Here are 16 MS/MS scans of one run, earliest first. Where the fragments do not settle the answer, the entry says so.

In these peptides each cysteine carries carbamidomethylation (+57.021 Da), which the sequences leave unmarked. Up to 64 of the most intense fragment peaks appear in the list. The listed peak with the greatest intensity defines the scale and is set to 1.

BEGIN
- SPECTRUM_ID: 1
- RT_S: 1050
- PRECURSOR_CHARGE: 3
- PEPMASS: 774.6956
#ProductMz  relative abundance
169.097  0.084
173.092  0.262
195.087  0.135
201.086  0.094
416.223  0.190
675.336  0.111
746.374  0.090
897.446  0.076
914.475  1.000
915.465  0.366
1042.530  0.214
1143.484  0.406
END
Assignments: y4 (416.22), y7 (675.34), y8 (746.37), y12 (1042.53), b2 (201.09), b11 (1143.48), y10-NH3 (897.45), a2 (173.09), int PA (169.10), int HG (195.09)
Possible identities:
1. AESDADRTPAEHGAPAATSAPSGR (confidence 90%)

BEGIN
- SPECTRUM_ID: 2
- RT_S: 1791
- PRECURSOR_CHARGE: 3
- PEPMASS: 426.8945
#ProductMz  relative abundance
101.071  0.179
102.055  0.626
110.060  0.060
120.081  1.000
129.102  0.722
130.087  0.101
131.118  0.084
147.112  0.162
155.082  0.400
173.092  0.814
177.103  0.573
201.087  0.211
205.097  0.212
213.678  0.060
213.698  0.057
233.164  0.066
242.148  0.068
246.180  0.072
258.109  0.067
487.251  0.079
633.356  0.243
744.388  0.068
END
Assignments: y1 (147.11), y2 (246.18), y6 (633.36), b2 (201.09), b3 (258.11), y1-H2O (129.10), y1-NH3 (130.09), y7-NH3 (744.39), a2 (173.09), int GF-CO (177.10), int GF (205.10), int LQ (242.15), immonium Q (101.07), immonium E (102.06), immonium F (120.08)
Possible identities:
1. AEGFLQSGDKVK (confidence 90%)

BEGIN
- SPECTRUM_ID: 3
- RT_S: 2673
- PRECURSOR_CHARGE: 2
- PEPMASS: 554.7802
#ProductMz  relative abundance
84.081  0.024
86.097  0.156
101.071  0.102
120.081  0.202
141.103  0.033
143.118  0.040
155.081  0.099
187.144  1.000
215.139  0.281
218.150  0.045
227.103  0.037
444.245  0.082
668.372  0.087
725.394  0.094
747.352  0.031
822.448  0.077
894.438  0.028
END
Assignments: y2 (218.15), y4 (444.25), y7 (747.35), b2 (215.14), a2 (187.14), int PE (227.10), immonium K-NH3 (84.08), immonium L/I (86.10), immonium F (120.08)
Possible identities:
1. TLFSDTPEAK (confidence 90%)

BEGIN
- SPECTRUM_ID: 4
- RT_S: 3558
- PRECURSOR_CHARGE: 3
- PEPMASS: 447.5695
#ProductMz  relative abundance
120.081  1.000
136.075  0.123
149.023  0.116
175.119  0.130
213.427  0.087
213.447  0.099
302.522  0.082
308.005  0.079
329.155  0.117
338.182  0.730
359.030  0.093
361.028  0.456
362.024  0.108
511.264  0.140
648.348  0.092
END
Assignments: y1 (175.12), y2 (338.18), b3 (329.16), y5-NH3 (648.35), b5-H2O (511.26), immonium F (120.08), immonium Y (136.08)
Possible identities:
1. RGDVTFIVDYR (confidence 90%)

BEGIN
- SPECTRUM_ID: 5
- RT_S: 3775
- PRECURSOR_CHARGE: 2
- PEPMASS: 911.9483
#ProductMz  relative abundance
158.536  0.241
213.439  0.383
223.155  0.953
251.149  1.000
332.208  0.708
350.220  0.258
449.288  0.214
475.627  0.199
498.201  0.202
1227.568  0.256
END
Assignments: b2 (251.15), b3 (350.22), b4 (449.29), b3-H2O (332.21), a2 (223.16)
Possible identities:
1. HLVVFPMYTQNGSSSR (confidence 60%)
2. another sequence or form (confidence 40%)

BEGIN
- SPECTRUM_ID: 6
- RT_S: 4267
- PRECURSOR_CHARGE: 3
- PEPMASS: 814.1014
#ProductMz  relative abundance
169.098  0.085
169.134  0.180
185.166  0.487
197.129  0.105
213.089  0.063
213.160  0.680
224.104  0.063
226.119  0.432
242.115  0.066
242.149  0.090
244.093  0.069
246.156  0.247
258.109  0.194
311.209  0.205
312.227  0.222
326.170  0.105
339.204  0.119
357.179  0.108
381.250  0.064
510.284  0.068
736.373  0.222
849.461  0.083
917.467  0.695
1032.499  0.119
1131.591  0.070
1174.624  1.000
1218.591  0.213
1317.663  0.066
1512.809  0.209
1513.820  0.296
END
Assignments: y4 (510.28), y6 (736.37), y7 (849.46), y10 (1174.62), y14 (1512.81), b2 (213.16), a2 (185.17), int AP (169.10), int PV-CO (169.13), int PV (197.13), int PAG (226.12), int LQ (242.15), int QD (244.09), int DAA (258.11), int PVE (326.17), int PAGL (339.20), int LQD (357.18), y14 M+1 (1513.82)
Possible identities:
1. VLQDAAASTAPAGLPVELPEHTPR (confidence 90%)

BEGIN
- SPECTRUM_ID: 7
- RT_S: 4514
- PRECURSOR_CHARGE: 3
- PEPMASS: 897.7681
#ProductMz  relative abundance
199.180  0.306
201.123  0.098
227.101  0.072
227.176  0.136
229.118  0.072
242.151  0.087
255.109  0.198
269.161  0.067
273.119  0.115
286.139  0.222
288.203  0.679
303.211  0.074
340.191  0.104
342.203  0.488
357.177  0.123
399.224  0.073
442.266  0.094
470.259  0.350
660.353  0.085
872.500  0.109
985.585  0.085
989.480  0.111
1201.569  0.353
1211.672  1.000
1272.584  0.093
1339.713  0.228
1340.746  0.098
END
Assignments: y2 (288.20), y9 (989.48), y11 (1201.57), b4 (273.12), b4-H2O (255.11)
Possible identities:
1. AGGSISGNDGTLFNKAPDGSIDDVDLR (confidence 60%)
2. another sequence or form (confidence 40%)

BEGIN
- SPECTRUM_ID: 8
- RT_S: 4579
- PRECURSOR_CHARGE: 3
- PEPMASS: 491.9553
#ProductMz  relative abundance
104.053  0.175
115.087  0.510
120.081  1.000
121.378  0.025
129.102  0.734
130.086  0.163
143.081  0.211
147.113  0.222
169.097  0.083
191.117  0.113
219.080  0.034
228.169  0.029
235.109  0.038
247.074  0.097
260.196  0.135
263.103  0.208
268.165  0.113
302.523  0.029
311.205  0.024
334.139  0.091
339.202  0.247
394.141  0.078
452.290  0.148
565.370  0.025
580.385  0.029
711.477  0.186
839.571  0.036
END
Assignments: y1 (147.11), y2 (260.20), y7 (711.48), y8 (839.57), b2 (143.08), y1-H2O (129.10), y1-NH3 (130.09), a2 (115.09), int PA (169.10), int DM-CO (219.08), int VK (228.17), int FD-CO (235.11), int DM (247.07), int FD (263.10), int PAV (268.17), int AFD (334.14), int PAVA (339.20), int FDM (394.14), int PAVAI (452.29), int PAVAII (565.37), immonium M (104.05), immonium F (120.08)
Possible identities:
1. AAFDMVKPAVAIIK (confidence 90%)

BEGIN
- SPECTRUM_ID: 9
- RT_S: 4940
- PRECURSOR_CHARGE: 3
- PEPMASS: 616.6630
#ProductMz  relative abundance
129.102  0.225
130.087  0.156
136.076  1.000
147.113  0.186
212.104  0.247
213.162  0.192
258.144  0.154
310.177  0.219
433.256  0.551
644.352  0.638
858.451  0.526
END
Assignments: y1 (147.11), y2 (310.18), b3 (433.26), b5 (644.35), b7 (858.45), y1-H2O (129.10), y1-NH3 (130.09), int PN (212.10), int VI (213.16), int TGV (258.14), immonium Y (136.08)
Possible identities:
1. RLYPNVDFYTGVIYK (confidence 90%)

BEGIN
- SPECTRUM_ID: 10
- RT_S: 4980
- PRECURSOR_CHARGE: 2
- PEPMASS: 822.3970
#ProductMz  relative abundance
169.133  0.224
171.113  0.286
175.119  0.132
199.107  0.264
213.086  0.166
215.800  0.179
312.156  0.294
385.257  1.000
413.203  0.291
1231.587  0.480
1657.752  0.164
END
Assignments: y1 (175.12), y3 (385.26), y11 (1231.59), b2 (199.11), b4 (413.20), a2 (171.11), int DP (213.09), int PVD (312.16)
Possible identities:
1. TPVDPDISFGDDPLR (confidence 90%)

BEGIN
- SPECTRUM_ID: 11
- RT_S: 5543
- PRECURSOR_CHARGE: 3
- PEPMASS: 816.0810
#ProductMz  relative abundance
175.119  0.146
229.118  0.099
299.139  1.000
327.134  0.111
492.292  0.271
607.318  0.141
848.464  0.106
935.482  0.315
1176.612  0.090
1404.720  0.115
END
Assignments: y1 (175.12), y4 (492.29), y5 (607.32), y8 (848.46), y9 (935.48), b2 (327.13), a2 (299.14), int LD (229.12)
Possible identities:
1. YYADSSNLKLDIQSGAIDVAFR (confidence 90%)

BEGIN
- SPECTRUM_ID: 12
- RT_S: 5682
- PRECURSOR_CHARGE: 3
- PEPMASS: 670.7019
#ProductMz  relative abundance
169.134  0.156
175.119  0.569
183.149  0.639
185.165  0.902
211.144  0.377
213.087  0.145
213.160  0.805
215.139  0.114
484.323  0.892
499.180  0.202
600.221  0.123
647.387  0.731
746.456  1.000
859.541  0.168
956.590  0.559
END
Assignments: y1 (175.12), y4 (484.32), y5 (647.39), y6 (746.46), y7 (859.54), y8 (956.59), b2 (213.16), a2 (185.17), int PI-CO (183.15), int PI (211.14), int PD (213.09), int LT (215.14), int PDNGD (499.18)
Possible identities:
1. VILTPDNGDEPIVYPVLR (confidence 90%)

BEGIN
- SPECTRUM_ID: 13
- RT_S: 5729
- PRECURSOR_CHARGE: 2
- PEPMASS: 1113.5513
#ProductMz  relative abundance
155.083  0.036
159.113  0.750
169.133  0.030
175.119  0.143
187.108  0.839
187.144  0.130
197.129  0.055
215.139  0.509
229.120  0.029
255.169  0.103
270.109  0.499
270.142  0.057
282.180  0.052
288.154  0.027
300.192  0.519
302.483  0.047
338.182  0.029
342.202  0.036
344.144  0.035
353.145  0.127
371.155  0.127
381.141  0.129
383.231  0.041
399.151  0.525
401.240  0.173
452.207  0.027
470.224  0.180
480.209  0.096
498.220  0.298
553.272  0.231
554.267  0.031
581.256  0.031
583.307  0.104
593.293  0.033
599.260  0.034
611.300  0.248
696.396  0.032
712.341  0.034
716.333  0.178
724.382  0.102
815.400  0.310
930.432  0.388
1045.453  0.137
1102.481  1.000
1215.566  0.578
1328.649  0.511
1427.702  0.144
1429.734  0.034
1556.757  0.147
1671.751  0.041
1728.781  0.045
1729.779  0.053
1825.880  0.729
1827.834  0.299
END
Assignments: y1 (175.12), y2 (338.18), y5 (553.27), y6 (716.33), y7 (815.40), y8 (930.43), y9 (1045.45), y10 (1102.48), y11 (1215.57), y12 (1328.65), y14 (1556.76), b2 (187.11), b3 (300.19), b4 (401.24), b3-H2O (282.18), b4-H2O (383.23), a2 (159.11), int PG (155.08), int LT-CO (187.14), int LT-H2O (197.13), int LT (215.14), int EV (229.12), int PGD (270.11), int EVL (342.20), int DEV (344.14), int TPGD (371.16), int PGDE (399.15), int PGDEV (498.22), int PGDEVL (611.30)
Possible identities:
1. SVLTPGDEVLLGDDVYGGTYR (confidence 99%)

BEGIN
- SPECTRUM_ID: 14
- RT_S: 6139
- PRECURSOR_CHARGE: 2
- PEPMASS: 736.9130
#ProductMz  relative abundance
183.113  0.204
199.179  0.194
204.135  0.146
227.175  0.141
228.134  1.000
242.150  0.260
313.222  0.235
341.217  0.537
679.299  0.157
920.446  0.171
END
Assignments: y2 (204.14), y7 (679.30), y9 (920.45), b3 (228.13), b4 (341.22), a4 (313.22), int LL-CO (199.18), int LL (227.18), int LQ (242.15)
Possible identities:
1. AGVLLVLQAMDSAGK (confidence 90%)

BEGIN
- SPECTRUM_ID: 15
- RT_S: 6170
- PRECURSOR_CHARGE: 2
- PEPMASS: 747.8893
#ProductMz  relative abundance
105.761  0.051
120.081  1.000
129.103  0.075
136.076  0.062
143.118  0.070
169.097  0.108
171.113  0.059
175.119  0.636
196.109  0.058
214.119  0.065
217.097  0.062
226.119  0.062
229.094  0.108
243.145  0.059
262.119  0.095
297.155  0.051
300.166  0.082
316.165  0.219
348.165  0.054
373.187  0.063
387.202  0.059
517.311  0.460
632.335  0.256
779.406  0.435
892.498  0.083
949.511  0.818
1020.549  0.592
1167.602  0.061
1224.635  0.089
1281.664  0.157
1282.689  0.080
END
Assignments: y1 (175.12), y5 (517.31), y6 (632.34), y7 (779.41), y8 (892.50), y9 (949.51), y10 (1020.55), y11 (1167.60), y12 (1224.64), y13 (1281.66), b3 (214.12), b3-H2O (196.11), int GL-CO (143.12), int GL (171.11), int GGF (262.12), immonium F (120.08)
Possible identities:
1. GGVGGFAGLFDASALR (confidence 99%)

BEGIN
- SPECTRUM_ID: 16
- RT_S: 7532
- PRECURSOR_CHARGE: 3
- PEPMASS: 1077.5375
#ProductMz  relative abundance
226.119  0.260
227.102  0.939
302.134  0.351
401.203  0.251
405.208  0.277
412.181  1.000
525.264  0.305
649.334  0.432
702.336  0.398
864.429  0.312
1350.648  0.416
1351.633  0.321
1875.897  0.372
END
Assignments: y3 (405.21), y5 (649.33), y12 (1350.65), b3 (302.13), b4 (401.20), b7 (702.34), int PQGE (412.18), int PQGEI (525.26)
Possible identities:
1. SDVVAETTTLPEIPQGEIATSEVVDLMTER (confidence 60%)
2. another sequence or form (confidence 40%)

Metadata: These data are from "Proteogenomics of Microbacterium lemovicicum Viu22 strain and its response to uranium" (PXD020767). Sample organism: Microbacterium sp. LEw-1055. Shotgun proteomics of the bacterium Microbacterium lemovicicum Viu22 exposed to 10 µM uranyl nitrate versus an untreated control, sampled at 30 min, 4 h and 24 h. Proteins were identified against a database derived from the strain's complete genome. Sample details: strain: Viu22. Digestion was done with trypsin. Acquired on Q Exactive HF.